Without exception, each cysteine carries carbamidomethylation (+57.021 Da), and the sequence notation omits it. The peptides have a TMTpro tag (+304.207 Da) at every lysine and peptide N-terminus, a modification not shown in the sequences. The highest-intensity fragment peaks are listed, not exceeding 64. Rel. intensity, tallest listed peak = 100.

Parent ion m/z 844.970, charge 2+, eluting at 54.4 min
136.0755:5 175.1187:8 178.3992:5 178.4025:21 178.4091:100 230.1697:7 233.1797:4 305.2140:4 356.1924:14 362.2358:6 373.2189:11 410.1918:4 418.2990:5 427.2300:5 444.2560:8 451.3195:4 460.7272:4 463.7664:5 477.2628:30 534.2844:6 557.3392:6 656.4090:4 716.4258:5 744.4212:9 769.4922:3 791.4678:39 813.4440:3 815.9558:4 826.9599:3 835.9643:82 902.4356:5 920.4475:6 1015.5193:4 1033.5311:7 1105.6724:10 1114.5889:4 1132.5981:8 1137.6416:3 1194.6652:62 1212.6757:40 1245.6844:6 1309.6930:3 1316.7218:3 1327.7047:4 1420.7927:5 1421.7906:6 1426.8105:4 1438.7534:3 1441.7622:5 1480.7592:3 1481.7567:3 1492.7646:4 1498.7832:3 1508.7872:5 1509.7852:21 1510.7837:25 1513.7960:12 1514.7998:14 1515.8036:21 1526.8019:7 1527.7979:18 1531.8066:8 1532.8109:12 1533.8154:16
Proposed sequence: GDGP[Oxidation]ICLVLAPTR
Assignment confidence: 0.75
Other possibilities: anything else (confidence 0.25)
Ion assignments:
175.1187  y(1)
305.2140  tag ion
356.1924  y(3)-NH3
362.2358  b(1)
373.2189  y(3)
427.2300  y(4)-NH3
444.2560  y(4)
477.2628  b(2)
534.2844  b(3)
557.3392  y(5)
656.4090  y(6)
769.4922  y(7)
835.9643  parent-H2O^2+
902.4356  b(6)-H2O
920.4475  b(6)
1015.5193  b(7)-H2O
1033.5311  b(7)
1114.5889  b(8)-H2O
1132.5981  b(8)
1137.6416  y(10)-H2O
1194.6652  y(11)-H2O
1212.6757  y(11)
1245.6844  b(9)
1309.6930  y(12)-H2O
1316.7218  b(10)
1327.7047  y(12)

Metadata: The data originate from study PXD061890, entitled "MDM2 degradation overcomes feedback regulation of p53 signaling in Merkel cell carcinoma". The sample was prepared from Homo sapiens. Proteolytic enzyme: trypsin. The mass spectrometer used was Orbitrap Fusion Lumos, with HCD as the fragmentation method.